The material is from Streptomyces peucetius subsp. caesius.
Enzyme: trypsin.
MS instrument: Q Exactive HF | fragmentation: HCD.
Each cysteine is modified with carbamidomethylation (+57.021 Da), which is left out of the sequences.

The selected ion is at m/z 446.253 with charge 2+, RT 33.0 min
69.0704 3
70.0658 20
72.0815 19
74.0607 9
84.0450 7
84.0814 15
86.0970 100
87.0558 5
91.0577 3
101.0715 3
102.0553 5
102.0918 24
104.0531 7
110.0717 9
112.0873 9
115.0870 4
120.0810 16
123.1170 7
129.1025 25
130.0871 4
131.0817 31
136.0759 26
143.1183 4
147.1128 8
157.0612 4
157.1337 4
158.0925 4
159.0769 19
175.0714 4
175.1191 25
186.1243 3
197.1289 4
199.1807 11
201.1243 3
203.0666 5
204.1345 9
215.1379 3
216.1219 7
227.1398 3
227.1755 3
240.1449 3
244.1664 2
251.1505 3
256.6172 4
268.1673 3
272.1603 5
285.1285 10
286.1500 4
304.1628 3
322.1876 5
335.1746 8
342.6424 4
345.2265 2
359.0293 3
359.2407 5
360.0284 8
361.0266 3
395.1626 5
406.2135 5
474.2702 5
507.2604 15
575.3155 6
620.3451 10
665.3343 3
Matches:
#1 SAIITAMGK (0.99)
Intensity explained: 46% | Source protein: Peptidoglycan-binding protein (OGH68_02520, A0ABY6I114) | Location: 224-232 | Neutral mass: 890.491 Da
Assignments: y1 +K (147.11) | y2 +G (204.13) | y3 +M (335.17) | y4 +A (406.21) | y5 +T (507.26) | y6 +I (620.35) | b2 +SA (159.08) | b3 +I (272.16) | y1-H2O (129.10) | y1-NH3 (130.09) | y2-H2O (186.12) | a2 (131.08) | a3 (244.17) | immonium T (74.06) | immonium K-NH3 (84.08) | immonium L/I (86.10) | immonium M (104.05)